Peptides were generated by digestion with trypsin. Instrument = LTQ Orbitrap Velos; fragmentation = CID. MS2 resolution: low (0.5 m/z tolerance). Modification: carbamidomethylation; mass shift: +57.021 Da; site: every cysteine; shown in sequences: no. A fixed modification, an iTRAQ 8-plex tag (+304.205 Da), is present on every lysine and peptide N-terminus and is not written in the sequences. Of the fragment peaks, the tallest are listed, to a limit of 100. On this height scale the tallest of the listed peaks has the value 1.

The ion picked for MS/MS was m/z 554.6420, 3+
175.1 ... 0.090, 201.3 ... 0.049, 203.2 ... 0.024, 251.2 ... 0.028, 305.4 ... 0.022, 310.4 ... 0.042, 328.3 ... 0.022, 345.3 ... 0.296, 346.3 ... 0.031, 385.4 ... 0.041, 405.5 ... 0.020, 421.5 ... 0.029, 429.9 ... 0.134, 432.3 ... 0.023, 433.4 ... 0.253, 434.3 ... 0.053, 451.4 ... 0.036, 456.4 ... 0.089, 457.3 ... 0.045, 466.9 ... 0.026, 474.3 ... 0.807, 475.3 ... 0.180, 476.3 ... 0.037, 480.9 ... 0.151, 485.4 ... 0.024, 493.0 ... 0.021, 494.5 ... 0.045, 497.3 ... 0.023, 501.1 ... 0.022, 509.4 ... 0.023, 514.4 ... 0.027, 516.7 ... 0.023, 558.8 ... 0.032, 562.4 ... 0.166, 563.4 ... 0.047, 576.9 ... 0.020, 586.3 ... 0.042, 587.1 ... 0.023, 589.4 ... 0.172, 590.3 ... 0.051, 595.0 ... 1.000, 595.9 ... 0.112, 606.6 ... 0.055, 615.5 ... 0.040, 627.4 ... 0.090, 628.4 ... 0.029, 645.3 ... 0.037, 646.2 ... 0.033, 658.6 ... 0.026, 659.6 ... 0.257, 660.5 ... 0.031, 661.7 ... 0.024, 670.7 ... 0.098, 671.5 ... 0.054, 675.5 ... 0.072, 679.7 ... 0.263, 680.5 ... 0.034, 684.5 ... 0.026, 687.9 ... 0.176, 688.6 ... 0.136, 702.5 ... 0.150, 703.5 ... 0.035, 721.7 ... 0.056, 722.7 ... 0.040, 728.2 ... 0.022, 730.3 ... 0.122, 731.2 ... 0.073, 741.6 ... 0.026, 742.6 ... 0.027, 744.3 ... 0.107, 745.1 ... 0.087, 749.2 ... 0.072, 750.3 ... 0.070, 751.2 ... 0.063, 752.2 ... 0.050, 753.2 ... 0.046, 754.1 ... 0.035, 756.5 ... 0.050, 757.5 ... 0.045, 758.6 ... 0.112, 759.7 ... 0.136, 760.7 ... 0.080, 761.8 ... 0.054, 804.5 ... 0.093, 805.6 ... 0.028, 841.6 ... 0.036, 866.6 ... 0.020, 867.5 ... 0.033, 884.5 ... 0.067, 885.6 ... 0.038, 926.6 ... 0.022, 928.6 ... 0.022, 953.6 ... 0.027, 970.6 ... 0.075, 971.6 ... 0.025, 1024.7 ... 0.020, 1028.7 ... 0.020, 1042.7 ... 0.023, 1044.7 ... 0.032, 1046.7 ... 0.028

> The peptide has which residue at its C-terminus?
Arginine [R].

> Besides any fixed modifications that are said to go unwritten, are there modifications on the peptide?
Modifications to report: none.

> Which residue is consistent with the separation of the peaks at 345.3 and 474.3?
Peak-to-peak difference 129.0; matches glutamate (E), residue mass 129.0.

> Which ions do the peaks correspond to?
175.1 y1+, 345.3 y3+, 474.3 y4+, 589.4 y5+, 702.5 y6+, 429.9 y7++, 433.4 b1+, 562.4 b2+, 675.5 b3+, 804.5 b4+, 480.9 b5++, 595.0 b7++, 659.6 b8++, 687.9 b9++, 328.3 y3-NH3+, 456.4 y4-H2O+, 405.5 a1+, 434.3 b1+ isotope, 475.3 y4+ isotope, 563.4 b2+ isotope, 590.3 y5+ isotope, 703.5 y6+ isotope, 805.6 b4+ isotope

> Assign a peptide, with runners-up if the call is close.
* QELERLDEGLR (99%)